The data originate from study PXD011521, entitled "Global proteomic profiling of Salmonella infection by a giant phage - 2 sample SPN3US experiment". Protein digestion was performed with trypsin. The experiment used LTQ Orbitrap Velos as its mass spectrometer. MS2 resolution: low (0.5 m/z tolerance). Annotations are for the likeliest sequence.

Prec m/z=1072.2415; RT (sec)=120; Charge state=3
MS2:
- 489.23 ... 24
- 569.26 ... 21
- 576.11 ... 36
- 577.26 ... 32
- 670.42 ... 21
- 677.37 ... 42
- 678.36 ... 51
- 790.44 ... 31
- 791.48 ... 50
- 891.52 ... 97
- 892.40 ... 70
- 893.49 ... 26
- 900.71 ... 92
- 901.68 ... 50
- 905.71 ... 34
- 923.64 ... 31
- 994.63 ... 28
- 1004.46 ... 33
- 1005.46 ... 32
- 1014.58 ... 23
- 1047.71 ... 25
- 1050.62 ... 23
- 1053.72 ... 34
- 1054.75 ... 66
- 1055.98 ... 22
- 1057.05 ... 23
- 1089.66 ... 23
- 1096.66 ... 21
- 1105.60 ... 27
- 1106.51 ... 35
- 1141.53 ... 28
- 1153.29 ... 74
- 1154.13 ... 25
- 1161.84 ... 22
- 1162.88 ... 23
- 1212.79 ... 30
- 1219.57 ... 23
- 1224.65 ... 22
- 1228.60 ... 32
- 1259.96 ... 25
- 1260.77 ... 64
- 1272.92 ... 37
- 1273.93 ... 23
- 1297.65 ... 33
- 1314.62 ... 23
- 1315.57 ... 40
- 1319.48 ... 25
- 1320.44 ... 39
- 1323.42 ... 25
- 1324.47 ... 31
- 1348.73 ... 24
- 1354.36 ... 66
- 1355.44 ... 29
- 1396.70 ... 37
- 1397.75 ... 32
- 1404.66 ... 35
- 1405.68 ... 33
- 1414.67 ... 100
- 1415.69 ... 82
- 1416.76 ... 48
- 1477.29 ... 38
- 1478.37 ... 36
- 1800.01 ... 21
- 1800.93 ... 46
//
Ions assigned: 577.26 y5, 678.36 y6 +T, 791.48 y7 +L, 892.40 y8 +T, 1005.46 y9 +L, 1106.51 y10 +T, 1219.57 y11 +L, 1348.73 y12 +E, 1405.68 y13 +G, 1800.93 y17, 900.71 y17++, 1272.92 y25++, 1323.42 y26++ +T, 569.26 b6, 670.42 b7 +T, 1228.60 b13, 1315.57 b14 +S, 1414.67 b15 +V, 905.71 b19++, 1105.60 b23++, 1212.79 b25++ +LT, 1319.48 b27++ +LT, 1477.29 b30++ +SEV, 1314.62 y26-H2O++, 1297.65 b14-H2O, 1396.70 b15-H2O, 1096.66 b23-H2O++, 1153.29 b24-H2O++, 1354.36 b28-H2O++, 893.49 y8 iso1, 1397.75 b15-H2O iso1, 1415.69 b15 iso1
Top candidate: LDVAGITGPVAAYSVPANIGELTLTLTSEVN(deam)K [0.90]
Modifications: deamidation on N31 | Chemical formula: C143H236N34O49 | Calculated mass: 3213.7020 Da | Precursor error: +0.2 ppm | Share of listed intensity explained: 55% | Residues the ladder does not order: L1-I6, G8-Y13, P16-I19, S28-V30, N31-K32